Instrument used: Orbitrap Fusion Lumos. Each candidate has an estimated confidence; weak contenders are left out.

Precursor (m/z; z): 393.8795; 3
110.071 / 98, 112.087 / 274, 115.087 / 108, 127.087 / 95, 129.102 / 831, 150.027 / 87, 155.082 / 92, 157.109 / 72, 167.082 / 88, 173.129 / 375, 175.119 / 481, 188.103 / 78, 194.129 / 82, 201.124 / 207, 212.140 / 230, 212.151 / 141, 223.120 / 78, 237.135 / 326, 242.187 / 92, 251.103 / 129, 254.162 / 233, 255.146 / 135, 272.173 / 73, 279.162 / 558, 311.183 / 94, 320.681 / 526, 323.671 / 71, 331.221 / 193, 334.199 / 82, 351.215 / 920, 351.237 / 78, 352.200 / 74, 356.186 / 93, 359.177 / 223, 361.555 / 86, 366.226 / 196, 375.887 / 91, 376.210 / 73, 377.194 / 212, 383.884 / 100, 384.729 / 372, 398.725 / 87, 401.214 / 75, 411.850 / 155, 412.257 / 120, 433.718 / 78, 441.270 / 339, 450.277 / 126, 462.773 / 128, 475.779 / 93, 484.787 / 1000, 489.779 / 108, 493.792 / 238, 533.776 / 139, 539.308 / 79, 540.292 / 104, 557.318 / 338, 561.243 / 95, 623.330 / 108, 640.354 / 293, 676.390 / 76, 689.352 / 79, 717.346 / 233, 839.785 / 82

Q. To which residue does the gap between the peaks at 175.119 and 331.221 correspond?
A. Gap of 156.102 observed, consistent with residue mass 156.101 for arginine (R).

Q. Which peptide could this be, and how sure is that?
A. LSLKT(+79.97)PERR
Estimated confidence: very strong, 99%
Runners-up: none in contention

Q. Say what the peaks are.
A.
- y(1), 175.119
- y(2), 331.221
- y(4), 557.318
- y(4)++, 279.162
- y(6)++, 433.718
- y(8)++, 533.776
- y(8)+++, 356.186
- b(2), 201.124
- y(1)-H2O, 157.109
- y(4)-H2O, 539.308
- y(4)-NH3, 540.292
- y(5)-H3PO4, 640.354
- y(5)-H3PO4++, 320.681
- y(6)-H3PO4++, 384.729
- y(7)-H3PO4++, 441.270
- y(8)-H3PO4++, 484.787
- a(2), 173.129
- int(LK), 242.187
- immonium R-NH3, 112.087